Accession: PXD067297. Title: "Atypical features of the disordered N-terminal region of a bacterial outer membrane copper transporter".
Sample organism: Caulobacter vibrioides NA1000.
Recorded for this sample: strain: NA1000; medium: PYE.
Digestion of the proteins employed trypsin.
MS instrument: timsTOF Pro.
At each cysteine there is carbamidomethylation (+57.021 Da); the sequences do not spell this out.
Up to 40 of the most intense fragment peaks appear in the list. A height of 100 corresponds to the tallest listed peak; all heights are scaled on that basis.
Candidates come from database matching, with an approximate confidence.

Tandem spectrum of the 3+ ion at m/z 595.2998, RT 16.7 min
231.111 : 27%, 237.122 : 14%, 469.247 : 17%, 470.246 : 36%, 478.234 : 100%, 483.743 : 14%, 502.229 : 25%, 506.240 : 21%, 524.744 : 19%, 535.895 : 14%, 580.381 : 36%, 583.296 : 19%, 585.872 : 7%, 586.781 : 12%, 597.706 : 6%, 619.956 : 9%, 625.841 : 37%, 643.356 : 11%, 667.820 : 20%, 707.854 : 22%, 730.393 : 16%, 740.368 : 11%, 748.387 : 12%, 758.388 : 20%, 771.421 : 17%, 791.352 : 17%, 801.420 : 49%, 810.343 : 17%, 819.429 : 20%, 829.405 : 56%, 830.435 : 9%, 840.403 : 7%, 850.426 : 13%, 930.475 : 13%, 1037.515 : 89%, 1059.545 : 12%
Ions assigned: 506.24 y4 | 478.23 y8++ | 758.39 b8 | 829.41 b9 +A | 483.74 b10++ +H | 1037.52 b11 +A | 583.30 b12++ +Q | 740.37 b8-H2O | 801.42 a9
Assignment: VRDGTAASAHAQLMEAR
How sure: good, 90%
Monoisotopic mass: 1782.8795 Da
Protein: Phosphotransferase family protein (CCNA_00301, A0A0H3C4Z9)
Protein's organism: Caulobacter vibrioides
Order not shown by the fragments: V1-S8, M14-R17